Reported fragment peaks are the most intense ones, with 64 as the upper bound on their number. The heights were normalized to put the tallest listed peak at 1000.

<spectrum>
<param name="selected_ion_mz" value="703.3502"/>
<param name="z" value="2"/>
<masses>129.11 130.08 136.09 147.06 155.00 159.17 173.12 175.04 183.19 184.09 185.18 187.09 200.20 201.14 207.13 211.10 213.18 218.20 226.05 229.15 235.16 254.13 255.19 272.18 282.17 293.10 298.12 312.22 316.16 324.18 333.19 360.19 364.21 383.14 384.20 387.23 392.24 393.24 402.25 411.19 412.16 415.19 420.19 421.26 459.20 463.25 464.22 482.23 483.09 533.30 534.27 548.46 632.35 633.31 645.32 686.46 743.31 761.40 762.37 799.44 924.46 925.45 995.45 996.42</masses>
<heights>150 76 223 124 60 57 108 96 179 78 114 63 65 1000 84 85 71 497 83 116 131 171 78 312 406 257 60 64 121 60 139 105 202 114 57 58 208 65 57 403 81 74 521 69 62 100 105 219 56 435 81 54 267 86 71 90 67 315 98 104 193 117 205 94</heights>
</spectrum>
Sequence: [Ammonia-loss]-QVAEAYEVLSDAK (prob. 99%)
Mods: ammonia loss on the N-terminus
Elemental formula: C62H96N14O23
Mass error: +6.1 ppm
Intensity explained: 68%
Bonds covered: 11 of 12
Measured neutral mass: 1404.686 Da
Residues the ladder does not order: Q1-V2
Peak labels:
| m/z | ion |
|---|---|
| 129.11 | y1-18 |
| 136.09 | immonium Y |
| 147.06 | y1 |
| 183.19 | a2 |
| 200.20 | y2-18 |
| 201.14 | y2-17 |
| 211.10 | b2 |
| 218.20 | y2 |
| 254.13 | a3 |
| 282.17 | b3 |
| 316.16 | y3-17 |
| 333.19 | y3 |
| 383.14 | a4 |
| 402.25 | y4-18 |
| 411.19 | b4 |
| 412.16 | b4 iso1 |
| 420.19 | y4 |
| 421.26 | y4 iso1 |
| 464.22 | b5-18 |
| 482.23 | b5 |
| 483.09 | b5 iso1 |
| 533.30 | y5 |
| 534.27 | y5 iso1 |
| 632.35 | y6 |
| 633.31 | y6 iso1 |
| 645.32 | b6 |
| 743.31 | y7-18 |
| 761.40 | y7 |
| 762.37 | y7 iso1 |
| 924.46 | y8 |
| 925.45 | y8 iso1 |
| 995.45 | y9 |
| 996.42 | y9 iso1 |

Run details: Sample source (organism): Rattus norvegicus. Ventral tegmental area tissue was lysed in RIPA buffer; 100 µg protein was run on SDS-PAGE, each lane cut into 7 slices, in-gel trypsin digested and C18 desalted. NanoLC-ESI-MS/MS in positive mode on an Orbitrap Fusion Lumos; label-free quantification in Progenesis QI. Conditions of this sample: strain: Sprague Dawley; material: ventral tegmental area tissue; extract: RIPA lysate, SDS-PAGE in-gel trypsin digest. Instrument for these spectra: Orbitrap Fusion Lumos. Fragment m/z values are accurate only to about 0.5.